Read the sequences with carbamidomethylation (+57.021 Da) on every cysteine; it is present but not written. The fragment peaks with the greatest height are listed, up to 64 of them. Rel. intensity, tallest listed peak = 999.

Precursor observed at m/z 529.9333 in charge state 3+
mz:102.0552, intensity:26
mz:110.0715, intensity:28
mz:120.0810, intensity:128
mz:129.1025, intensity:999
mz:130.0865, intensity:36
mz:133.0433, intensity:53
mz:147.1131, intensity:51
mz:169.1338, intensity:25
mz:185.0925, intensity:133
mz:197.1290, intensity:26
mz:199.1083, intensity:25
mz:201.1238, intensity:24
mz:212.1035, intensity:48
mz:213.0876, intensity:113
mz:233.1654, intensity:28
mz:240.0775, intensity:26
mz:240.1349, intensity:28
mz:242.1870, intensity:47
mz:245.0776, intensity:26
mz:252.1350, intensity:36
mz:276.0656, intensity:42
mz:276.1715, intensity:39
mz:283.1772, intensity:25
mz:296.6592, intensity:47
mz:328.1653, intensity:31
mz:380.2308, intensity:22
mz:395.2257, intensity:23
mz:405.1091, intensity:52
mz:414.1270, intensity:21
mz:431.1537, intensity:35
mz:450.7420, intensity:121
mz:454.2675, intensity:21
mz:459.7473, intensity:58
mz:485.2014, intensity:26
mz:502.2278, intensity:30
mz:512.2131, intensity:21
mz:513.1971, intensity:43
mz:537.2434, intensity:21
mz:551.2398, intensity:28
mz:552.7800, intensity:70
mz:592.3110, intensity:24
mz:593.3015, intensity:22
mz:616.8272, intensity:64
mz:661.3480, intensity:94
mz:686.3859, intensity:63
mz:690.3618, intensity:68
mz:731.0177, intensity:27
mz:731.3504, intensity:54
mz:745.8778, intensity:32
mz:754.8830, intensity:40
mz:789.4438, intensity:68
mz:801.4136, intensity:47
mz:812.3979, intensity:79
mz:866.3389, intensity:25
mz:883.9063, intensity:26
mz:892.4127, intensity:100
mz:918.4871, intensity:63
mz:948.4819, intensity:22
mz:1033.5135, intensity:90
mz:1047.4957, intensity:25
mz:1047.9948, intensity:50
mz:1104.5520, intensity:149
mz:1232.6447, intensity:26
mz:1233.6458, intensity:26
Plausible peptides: unknown

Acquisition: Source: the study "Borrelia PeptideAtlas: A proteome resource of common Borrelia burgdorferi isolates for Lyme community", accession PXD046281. The sample originates from Borreliella burgdorferi. Recorded for this sample: run type: fraction series; strain: B31-5A4; extract: total proteome, high pH reversed-phase fractionation; fraction: fraction 7.